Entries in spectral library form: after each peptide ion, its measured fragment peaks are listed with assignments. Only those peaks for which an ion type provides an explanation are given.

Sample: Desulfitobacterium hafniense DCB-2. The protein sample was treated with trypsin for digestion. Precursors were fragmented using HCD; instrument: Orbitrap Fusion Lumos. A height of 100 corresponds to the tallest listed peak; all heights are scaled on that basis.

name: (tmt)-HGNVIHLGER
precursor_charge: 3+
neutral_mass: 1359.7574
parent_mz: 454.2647
peakList:
- Mz: 110.072
  i: 51.7
  ion: "Imm-H"
- Mz: 112.088
  i: 1.6
  ion: "Imm-R-17"
- Mz: 158.094
  i: 7.1
  ion: "y1-17"
- Mz: 159.078
  i: 2.6
  ion: "internal GE-28"
- Mz: 171.115
  i: 2.5
  ion: "internal LG"
- Mz: 172.073
  i: 2.2
  ion: "internal GN"
- Mz: 175.121
  i: 28.2
  ion: "y1"
- Mz: 184.120
  i: 9.5
  ion: "b1(2+)"
- Mz: 187.073
  i: 3.4
  ion: "internal GE"
- Mz: 212.631
  i: 4.0
  ion: "b2(2+)"
- Mz: 223.158
  i: 23.5
  ion: "internal IH-28"
- Mz: 230.173
  i: 11.9
  ion: "whole tag"
- Mz: 251.153
  i: 29.3
  ion: "internal IH"
- Mz: 269.653
  i: 50.5
  ion: "b3(2+)"
- Mz: 287.138
  i: 2.6
  ion: "y2-17"
- Mz: 300.159
  i: 2.5
  ion: "internal LGE"
- Mz: 304.165
  i: 2.2
  ion: "y2"
- Mz: 306.170
  i: 14.4
  ion: "y5(2+)"
- Mz: 308.175
  i: 2.1
  ion: "internal HLG"
- Mz: 319.188
  i: 7.4
  ion: "b4(2+)"
- Mz: 339.238
  i: 4.0
  ion: "a1"
- Mz: 344.160
  i: 7.8
  ion: "y3-17"
- Mz: 361.187
  i: 29.0
  ion: "y3"
- Mz: 364.238
  i: 2.2
  ion: "internal IHL"
- Mz: 367.233
  i: 14.2
  ion: "b1"
- Mz: 424.256
  i: 14.6
  ion: "b2"
- Mz: 437.219
  i: 4.4
  ion: "internal HLGE"
- Mz: 457.245
  i: 7.7
  ion: "y4-17"
- Mz: 474.272
  i: 54.0
  ion: "y4"
- Mz: 510.305
  i: 16.9
  ion: "a3"
- Mz: 538.300
  i: 100.0
  ion: "b3"
- Mz: 594.306
  i: 8.9
  ion: "y5-17"
- Mz: 609.374
  i: 40.8
  ion: "a4"
- Mz: 611.332
  i: 60.0
  ion: "y5"
- Mz: 637.369
  i: 49.2
  ion: "b4"
- Mz: 722.459
  i: 6.4
  ion: "a5"
- Mz: 724.417
  i: 13.4
  ion: "y6"
- Mz: 750.454
  i: 17.3
  ion: "b5"
- Mz: 823.487
  i: 1.8
  ion: "y7"
- Mz: 994.552
  i: 6.3
  ion: "y9"
ID confidence: almost certain, 99%